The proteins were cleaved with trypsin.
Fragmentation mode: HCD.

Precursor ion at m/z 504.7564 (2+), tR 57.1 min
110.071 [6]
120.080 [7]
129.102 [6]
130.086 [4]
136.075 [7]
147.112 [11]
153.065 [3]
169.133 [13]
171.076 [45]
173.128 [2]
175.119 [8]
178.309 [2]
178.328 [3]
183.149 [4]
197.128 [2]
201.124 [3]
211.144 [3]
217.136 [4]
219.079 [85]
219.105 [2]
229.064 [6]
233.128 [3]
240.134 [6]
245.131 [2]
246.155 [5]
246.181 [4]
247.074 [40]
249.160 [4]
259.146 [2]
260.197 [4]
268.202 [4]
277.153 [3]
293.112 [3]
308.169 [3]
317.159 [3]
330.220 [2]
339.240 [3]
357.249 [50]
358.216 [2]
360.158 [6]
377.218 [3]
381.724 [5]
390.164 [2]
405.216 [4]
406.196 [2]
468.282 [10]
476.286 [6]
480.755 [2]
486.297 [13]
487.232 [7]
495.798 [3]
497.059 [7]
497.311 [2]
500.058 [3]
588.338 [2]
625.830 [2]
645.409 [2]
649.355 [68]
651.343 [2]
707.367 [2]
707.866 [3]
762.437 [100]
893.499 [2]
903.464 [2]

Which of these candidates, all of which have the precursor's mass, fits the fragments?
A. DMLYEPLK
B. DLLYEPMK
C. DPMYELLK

Chosen: A (DMLYEPLK).

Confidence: confident, 99%
Peak assignments: 129.102 -> y1-H2O, 130.086 -> y1-NH3, 136.075 -> Y immonium, 147.112 -> y1, 183.149 -> internal PL-CO, 211.144 -> internal PL, 217.136 -> internal ML-CO, 219.079 -> a2, 229.064 -> b2-H2O, 245.131 -> internal ML, 247.074 -> b2, 249.160 -> internal LY-CO, 260.197 -> y2, 277.153 -> internal LY, 293.112 -> internal YE, 339.240 -> y3-H2O, 357.249 -> y3, 360.158 -> b3, 381.724 -> y6^2, 390.164 -> internal YEP, 406.196 -> internal LYE, 468.282 -> y4-H2O, 486.297 -> y4, 649.355 -> y5, 762.437 -> y6